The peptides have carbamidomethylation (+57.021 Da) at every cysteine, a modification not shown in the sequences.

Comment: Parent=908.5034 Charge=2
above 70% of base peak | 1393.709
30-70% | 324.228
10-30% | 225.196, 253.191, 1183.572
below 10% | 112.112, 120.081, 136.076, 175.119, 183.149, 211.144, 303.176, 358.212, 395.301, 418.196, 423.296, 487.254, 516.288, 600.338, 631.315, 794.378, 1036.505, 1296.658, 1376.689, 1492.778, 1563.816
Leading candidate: [Delta:H(2)C(2)]-LLAVPLFELYDNVQR
P(correct): 85%
Next best: another sequence or form, 15%
Explained intensity: 100%; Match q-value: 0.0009
Annotated peaks: 175.119 is y1, 303.176 is y2, 516.288 is y4, 631.315 is y5, 794.378 is y6, 1036.505 is y8, 1183.572 is y9, 1296.658 is y10, 1393.709 is y11, 1492.778 is y12, 1563.816 is y13, 253.191 is b2, 324.228 is b3, 423.296 is b4, 1376.689 is y11-NH3, 112.112 is a1, 225.196 is a2, 395.301 is a4, 183.149 is PL-CO internal, 211.144 is PL internal, 358.212 is PLF internal, 487.254 is PLFE internal, 600.338 is PLFEL internal, 120.081 is imm F, 136.076 is imm Y

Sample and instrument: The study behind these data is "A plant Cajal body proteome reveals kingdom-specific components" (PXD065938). The sample was taken from Nicotiana benthamiana. Sample details: material: leaf nuclear fractions and isolated Cajal bodies; extract: fluorescence-activated sorted nuclei and particles, crosslink reversed; method: label-free, Orbitrap Exploris 480, top20 HCD; pooled peak list. The enzyme used for digestion was trypsin. Processing: isotope clusters collapsed and converted to charge 1; other peaks left as measured.